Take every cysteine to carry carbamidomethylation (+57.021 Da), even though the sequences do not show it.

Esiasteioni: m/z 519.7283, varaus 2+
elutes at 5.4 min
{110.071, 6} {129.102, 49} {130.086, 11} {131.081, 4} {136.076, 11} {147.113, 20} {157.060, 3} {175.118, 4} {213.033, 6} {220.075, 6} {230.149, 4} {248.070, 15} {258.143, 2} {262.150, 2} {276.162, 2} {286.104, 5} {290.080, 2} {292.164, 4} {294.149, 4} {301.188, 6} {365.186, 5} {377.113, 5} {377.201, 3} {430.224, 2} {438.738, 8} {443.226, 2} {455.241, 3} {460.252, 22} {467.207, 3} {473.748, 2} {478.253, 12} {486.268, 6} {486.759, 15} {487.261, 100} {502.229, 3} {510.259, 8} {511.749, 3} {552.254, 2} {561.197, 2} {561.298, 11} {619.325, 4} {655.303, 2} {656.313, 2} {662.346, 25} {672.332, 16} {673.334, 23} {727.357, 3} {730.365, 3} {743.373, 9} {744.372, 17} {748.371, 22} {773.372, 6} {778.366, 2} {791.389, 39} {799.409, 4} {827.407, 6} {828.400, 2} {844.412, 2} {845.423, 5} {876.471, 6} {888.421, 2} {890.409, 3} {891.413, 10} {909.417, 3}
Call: SCETTPTSR
Conf.: confident, 99%
Alternative assignments: none close
Modifications: only the fixed ones | Elemental formula: C39H67N13O18S | Error: -2.6 ppm | Matched intensity: 24% | Bond coverage: 6 of 8 | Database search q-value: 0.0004 | Stretches of unproven order: S1-C2, P6-T7
Labelled peaks: 175.118 y1, 220.075 a2, 248.070 b2, 262.150 y2, 377.113 b3, 443.226 y4-NH3, 460.252 y4, 467.207 y8-H2O 2+, 561.197 b5-H2O, 561.298 y5, 662.346 y6, 773.372 y7-H2O, 791.389 y7

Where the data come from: The material is from Scophthalmus maximus. Sample details: material: liver lipid droplets; time: 48 hours post-injection; treatment: PBS injection (control). Cleaved with trypsin. Instrument: Q Exactive HF (fragmentation by HCD).